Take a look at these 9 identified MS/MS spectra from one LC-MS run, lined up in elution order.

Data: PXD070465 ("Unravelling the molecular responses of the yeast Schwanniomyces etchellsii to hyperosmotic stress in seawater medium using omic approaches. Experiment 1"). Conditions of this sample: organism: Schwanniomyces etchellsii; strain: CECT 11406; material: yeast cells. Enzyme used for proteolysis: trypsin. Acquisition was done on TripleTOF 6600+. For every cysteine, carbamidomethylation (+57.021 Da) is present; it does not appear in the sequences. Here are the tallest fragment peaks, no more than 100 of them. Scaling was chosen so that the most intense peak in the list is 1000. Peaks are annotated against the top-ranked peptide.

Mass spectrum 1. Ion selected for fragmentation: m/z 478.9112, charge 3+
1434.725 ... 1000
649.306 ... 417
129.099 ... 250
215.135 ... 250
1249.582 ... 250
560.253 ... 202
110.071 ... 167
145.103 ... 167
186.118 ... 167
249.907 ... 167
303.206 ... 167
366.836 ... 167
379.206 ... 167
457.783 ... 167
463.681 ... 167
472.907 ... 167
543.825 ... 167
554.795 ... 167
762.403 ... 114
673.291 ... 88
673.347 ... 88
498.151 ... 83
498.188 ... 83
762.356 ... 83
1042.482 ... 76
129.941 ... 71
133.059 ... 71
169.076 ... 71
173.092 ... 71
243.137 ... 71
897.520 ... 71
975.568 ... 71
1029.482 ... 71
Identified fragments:
- 472.907: precursor-H2O 3+
- 560.253: b5
- 649.306: y5
- 673.347: b6
- 762.403: y6
- 1249.582: y10
- 1434.725: precursor
Call: GKDCVILGCEKR
Estimated confidence: high
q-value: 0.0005

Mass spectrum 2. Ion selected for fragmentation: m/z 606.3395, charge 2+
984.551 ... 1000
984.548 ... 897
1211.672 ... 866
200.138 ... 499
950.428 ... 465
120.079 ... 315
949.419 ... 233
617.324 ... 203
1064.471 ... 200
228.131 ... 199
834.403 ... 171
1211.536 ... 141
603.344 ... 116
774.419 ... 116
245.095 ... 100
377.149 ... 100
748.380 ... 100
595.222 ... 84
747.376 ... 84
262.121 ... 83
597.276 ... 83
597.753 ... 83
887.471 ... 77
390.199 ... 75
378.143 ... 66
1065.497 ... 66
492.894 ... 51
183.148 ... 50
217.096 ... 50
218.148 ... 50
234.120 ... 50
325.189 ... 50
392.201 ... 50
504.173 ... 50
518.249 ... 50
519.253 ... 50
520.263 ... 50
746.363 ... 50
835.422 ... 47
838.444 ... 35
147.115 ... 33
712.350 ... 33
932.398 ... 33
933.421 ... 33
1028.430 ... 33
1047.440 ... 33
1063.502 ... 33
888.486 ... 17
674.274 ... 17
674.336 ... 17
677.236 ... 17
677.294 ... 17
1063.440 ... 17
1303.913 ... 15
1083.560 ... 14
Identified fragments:
- 147.115: y1
- 200.138: a2
- 228.131: b2
- 325.189: b3
- 603.344: y6
- 774.419: y8
- 984.548: y10
- 1211.672: precursor
Call: NIPLGNPGSSKK
Estimated confidence: high
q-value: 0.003
Probable second peptide in the scan: FNDSEVQGDAK [z=2] - y2 218.148, b2 262.121, b3 377.149, y4 390.199, y6 617.324, b10 1063.440

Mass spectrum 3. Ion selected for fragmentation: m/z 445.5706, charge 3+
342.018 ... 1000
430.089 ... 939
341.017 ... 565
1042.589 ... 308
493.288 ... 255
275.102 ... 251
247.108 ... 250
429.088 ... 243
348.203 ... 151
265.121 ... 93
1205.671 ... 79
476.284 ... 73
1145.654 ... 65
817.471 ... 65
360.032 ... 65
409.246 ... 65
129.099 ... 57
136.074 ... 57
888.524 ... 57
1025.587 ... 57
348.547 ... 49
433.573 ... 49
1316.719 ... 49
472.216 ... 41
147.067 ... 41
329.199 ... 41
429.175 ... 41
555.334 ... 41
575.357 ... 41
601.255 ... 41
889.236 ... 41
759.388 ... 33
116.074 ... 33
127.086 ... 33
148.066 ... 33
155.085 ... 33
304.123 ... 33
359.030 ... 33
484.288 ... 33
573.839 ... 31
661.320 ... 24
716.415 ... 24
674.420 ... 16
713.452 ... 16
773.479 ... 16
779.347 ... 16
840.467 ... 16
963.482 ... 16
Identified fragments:
- 136.074: Imm-Y
- 265.121: a2
- 275.102: b2-H2O
- 329.199: y9 3+
- 348.203: y10 3+
- 409.246: y7 2+
- 429.175: b4-H2O
- 484.288: y9-H2O 2+
- 493.288: y9 2+
- 601.255: b6-H2O
- 817.471: y7
- 888.524: y8
- 1025.587: y10-NH3
- 1042.589: y10
- 1205.671: y11
Call: EYGPATLNVKDK
Estimated confidence: high
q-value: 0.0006

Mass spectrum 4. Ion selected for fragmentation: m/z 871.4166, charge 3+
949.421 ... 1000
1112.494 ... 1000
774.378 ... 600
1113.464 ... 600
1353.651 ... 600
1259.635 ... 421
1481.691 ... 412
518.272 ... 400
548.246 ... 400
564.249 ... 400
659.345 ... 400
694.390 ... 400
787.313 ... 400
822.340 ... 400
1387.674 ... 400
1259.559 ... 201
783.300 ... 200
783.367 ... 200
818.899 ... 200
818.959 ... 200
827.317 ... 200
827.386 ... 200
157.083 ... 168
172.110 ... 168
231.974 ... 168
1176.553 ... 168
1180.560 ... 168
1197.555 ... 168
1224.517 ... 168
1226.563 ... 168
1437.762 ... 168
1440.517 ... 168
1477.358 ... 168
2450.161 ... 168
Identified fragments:
- 518.272: y4
- 564.249: b4
- 774.378: y6
- 949.421: b7
- 1112.494: b8
- 1353.651: b10
- 1387.674: y11
- 1481.691: b11
Call: RFMEEQQYLQQQQTQQQQSR
Estimated confidence: high
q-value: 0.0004

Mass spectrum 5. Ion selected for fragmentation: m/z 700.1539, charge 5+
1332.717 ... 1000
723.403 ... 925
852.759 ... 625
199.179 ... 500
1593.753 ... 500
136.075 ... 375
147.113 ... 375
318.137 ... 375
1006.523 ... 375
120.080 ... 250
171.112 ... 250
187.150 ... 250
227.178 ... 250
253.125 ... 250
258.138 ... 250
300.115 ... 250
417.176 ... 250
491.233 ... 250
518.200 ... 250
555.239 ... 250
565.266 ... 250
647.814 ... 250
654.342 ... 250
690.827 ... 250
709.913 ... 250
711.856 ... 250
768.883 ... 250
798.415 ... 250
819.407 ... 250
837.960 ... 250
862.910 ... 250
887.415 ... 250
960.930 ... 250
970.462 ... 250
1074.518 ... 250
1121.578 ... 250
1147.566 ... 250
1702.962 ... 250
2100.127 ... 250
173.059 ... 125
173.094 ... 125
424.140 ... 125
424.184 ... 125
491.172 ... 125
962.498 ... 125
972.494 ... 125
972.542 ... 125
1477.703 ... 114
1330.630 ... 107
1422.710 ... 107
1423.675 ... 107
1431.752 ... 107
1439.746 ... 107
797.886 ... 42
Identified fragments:
- 120.080: Imm-F
- 147.113: y1
- 417.176: GPFD internal
- 647.814: y11 2+
- 654.342: b19 3+
- 711.856: y12 2+
- 723.403: b14 2+
- 768.883: y13 2+
- 960.930: y17-H2O 2+
- 972.494: b19-NH3 2+
- 1074.518: b30 3+
- 1147.566: y10
- 1332.717: b13
- 1422.710: y12
- 1423.675: y26-H2O 2+
- 1593.753: y14
Call: RGHGKPLIGGPFDLIDTEGNQFTDANLKNDEK
Estimated confidence: high
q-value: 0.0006

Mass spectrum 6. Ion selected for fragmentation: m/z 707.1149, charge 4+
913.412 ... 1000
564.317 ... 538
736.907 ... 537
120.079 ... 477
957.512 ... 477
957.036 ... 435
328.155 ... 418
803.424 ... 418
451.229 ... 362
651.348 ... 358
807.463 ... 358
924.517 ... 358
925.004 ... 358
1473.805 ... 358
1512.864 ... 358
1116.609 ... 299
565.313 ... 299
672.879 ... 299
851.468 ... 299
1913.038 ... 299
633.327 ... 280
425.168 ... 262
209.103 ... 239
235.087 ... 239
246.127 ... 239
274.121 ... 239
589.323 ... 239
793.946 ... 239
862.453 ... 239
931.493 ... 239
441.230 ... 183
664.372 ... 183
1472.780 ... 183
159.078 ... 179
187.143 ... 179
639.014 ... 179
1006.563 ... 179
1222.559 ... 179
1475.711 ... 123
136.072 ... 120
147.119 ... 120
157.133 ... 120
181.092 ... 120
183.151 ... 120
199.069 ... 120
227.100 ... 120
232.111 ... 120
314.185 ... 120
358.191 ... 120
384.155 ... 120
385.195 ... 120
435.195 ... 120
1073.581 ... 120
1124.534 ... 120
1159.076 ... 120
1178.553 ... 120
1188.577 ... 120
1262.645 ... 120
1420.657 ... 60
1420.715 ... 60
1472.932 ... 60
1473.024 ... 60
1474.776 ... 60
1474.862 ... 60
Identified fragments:
- 120.079: Imm-F
- 209.103: b2
- 314.185: ANK internal
- 451.229: b4
- 564.317: b5
- 589.323: y5
- 633.327: b6-H2O
- 651.348: b6
- 736.907: y13 2+
- 803.424: y7
- 913.412: b8
- 931.493: y8
- 957.036: y17 2+
- 1222.559: b11-H2O
- 1913.038: y17
Call: HAEILSM[Oxidation]DPETIPLFAIQDVEANKK
Estimated confidence: high
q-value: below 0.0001

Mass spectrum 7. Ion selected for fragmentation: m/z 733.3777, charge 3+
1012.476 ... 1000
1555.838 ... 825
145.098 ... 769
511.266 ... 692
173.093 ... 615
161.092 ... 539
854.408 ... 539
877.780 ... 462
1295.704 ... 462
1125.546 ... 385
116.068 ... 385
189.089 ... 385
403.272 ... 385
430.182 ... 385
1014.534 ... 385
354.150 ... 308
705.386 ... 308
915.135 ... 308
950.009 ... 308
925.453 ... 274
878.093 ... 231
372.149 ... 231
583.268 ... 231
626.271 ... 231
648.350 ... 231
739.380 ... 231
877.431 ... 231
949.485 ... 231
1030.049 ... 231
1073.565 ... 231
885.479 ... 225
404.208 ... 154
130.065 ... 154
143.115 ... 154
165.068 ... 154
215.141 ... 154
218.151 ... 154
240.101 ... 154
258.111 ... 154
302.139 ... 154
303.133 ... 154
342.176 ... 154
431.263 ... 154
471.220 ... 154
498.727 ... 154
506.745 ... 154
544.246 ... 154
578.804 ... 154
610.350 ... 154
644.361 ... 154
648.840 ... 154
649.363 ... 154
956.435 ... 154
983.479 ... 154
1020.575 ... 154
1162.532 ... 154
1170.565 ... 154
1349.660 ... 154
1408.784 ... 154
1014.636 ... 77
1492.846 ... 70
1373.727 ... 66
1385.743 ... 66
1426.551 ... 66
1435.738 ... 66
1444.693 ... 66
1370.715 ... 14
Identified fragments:
- 145.098: a2
- 173.093: b2
- 302.139: b3
- 342.176: QNV internal
- 431.263: FLGL internal
- 471.220: EQNV internal
- 506.745: y9 2+
- 511.266: y4
- 544.246: b5
- 610.350: y5
- 626.271: b6-NH3
- 648.350: y12 2+
- 739.380: y6
- 854.408: y7
- 925.453: y8
- 1012.476: y9
- 1073.565: b10
- 1125.546: y10
- 1555.838: y14
Call: TAEQNVFLGLISADEVAQHR
Estimated confidence: very high
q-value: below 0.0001

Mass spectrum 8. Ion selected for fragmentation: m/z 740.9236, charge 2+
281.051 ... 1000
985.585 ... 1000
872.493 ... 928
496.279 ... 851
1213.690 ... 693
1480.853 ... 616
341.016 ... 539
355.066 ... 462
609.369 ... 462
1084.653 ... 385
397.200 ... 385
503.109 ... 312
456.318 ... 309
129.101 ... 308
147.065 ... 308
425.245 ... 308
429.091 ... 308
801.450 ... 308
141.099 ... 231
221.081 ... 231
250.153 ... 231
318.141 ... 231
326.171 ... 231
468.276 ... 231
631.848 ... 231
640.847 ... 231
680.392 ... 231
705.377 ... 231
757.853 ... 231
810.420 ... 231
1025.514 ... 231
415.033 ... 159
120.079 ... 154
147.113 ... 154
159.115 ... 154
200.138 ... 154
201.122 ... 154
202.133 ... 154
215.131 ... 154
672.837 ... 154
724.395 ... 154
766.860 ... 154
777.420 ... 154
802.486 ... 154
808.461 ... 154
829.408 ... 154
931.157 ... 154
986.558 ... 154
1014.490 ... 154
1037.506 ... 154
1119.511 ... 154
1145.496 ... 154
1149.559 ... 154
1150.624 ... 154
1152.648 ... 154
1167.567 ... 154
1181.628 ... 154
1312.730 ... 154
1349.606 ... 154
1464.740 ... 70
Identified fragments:
- 129.101: y1-H2O
- 147.113: y1
- 250.153: b3-H2O
- 326.171: PVE internal
- 397.200: b4
- 456.318: y4
- 496.279: b5
- 609.369: b6
- 680.392: b7
- 777.420: b8-H2O
- 801.450: y7
- 872.493: y8
- 985.585: y9
- 1025.514: b10
- 1084.653: y10
- 1213.690: y11
- 1312.730: y12
- 1480.853: precursor
Call: APVEVLADVMPVLK
Estimated confidence: very high
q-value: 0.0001

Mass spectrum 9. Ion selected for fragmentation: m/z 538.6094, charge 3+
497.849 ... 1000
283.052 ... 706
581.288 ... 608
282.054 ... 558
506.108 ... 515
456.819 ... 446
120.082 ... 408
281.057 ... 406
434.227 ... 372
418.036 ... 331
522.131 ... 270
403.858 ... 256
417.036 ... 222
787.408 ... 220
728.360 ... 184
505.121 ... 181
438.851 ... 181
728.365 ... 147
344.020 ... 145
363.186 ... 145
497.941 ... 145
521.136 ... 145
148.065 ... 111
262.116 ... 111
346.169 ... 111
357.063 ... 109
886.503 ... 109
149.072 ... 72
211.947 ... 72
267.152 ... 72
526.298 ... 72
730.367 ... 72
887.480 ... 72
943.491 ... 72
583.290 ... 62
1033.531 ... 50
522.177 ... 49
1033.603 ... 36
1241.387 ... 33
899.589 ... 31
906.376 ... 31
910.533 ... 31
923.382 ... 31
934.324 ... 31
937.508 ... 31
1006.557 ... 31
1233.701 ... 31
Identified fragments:
- 120.082: Imm-F
- 262.116: b2
- 363.186: y3
- 581.288: y5
- 728.360: y6
- 787.408: b7
- 1033.531: b9
Call: FNLSPIDVFFAMGR
Estimated confidence: high
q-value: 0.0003